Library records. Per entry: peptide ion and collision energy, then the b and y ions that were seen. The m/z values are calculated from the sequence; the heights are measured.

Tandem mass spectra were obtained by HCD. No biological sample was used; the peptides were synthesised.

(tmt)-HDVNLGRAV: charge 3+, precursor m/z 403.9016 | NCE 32
[118.086,1] "y1"
[184.118,28] "b1++"
[189.123,3] "y2"
[241.632,70] "b2++"
[258.169,2] "y5++"
[291.166,12] "b3++"
[345.224,3] "y3"
[348.187,18] "b4++"
[367.229,43] "b1"
[402.246,59] "y4"
[404.729,1] "b5++"
[482.256,100] "b2"
[515.330,33] "y5"
[581.324,11] "b3"
[629.373,42] "y6"
[695.367,10] "b4"
[728.441,2] "y7"

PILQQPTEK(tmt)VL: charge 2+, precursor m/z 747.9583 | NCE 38
[132.102,10] "y1"
[211.144,67] "b2"
[231.170,7] "y2"
[324.228,23] "b3"
[452.287,15] "b4"
[458.289,4] "y6++"
[580.345,5] "b5"
[588.428,16] "y3"
[717.471,6] "y4"
[818.518,9] "y5"
[915.571,100] "y6"
[1043.630,11] "y7"
[1171.688,8] "y8"

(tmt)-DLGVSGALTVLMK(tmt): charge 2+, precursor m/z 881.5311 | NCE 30
[345.197,81] "b1"
[376.276,100] "y1"
[458.281,47] "b2"
[507.316,61] "y2"
[515.303,46] "b3"
[614.371,73] "b4"
[620.400,63] "y3"
[701.403,27] "b5"
[719.469,22] "y4"
[758.425,17] "b6"
[820.516,45] "y5"
[829.462,43] "b7"
[933.600,35] "y6"
[942.546,32] "b8"
[1004.638,5] "y7"
[1043.593,28] "b9"
[1061.659,26] "y8"
[1142.662,22] "b10"
[1148.691,56] "y9"
[1247.760,10] "y10"
[1255.746,34] "b11"
[1304.781,30] "y11"
[1386.786,15] "b12"
[1417.865,19] "y12"

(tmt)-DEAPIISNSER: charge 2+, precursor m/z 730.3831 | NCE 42
[175.119,100] "y1"
[304.162,12] "y2"
[345.197,81] "b1"
[391.194,8] "y3"
[474.240,68] "b2"
[505.237,5] "y4"
[545.277,63] "b3"
[592.269,8] "y5"
[642.330,19] "b4"
[705.353,5] "y6"
[755.414,31] "b5"
[818.437,2] "y7"
[868.498,6] "b6"
[915.489,12] "y8"
[955.530,1] "b7"
[986.527,10] "y9"
[1115.569,10] "y10"

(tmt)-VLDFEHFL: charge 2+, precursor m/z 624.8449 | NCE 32
[279.170,7] "y2"
[329.239,3] "b1"
[416.229,8] "y3"
[442.323,2] "b2"
[485.763,69] "b6++"
[557.350,22] "b3"
[559.298,10] "b7++"
[692.340,2] "y5"
[704.418,14] "b4"
[833.461,100] "b5"
[970.520,10] "b6"

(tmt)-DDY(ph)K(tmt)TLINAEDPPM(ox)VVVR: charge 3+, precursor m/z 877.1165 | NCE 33
[175.119,6] "y1"
[345.197,5] "b1"
[373.256,1] "y3"
[407.236,3] "y7++"
[460.224,6] "b2"
[530.759,2] "b4++"
[581.283,4] "b5++"
[637.825,14] "b6++"
[694.367,20] "b7++"
[716.412,2] "y6"
[751.389,14] "b8++"
[786.907,9] "b9++"
[813.465,54] "y7"
[851.429,12] "b10++"
[908.942,100] "b11++"
[928.492,2] "y8"
[957.469,1] "b12++"
[1057.535,1] "y9"
[1085.563,1] "y16++"
[1128.572,2] "y10"
[1228.115,1] "b17++"
[1242.615,3] "y11"
[1355.699,1] "y12"
[1816.877,1] "b11"

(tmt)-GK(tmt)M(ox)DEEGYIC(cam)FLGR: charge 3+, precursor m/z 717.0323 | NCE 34
[175.119,57] "y1"
[232.140,19] "y2"
[287.192,10] "b1"
[322.728,14] "b2++"
[345.224,10] "y3"
[396.246,5] "b3++"
[453.760,100] "b4++"
[492.293,19] "y4"
[518.281,12] "b5++"
[582.802,19] "b6++"
[611.313,26] "b7++"
[652.324,50] "y5"
[692.845,55] "b8++"
[749.387,45] "b9++"
[765.408,26] "y6"
[829.402,33] "b10++"
[902.936,10] "b11++"
[928.471,36] "y7"
[959.478,5] "b12++"
[985.492,48] "y8"
[987.989,14] "b13++"
[1114.535,17] "y9"
[1243.578,48] "y10"
[1358.604,7] "y11"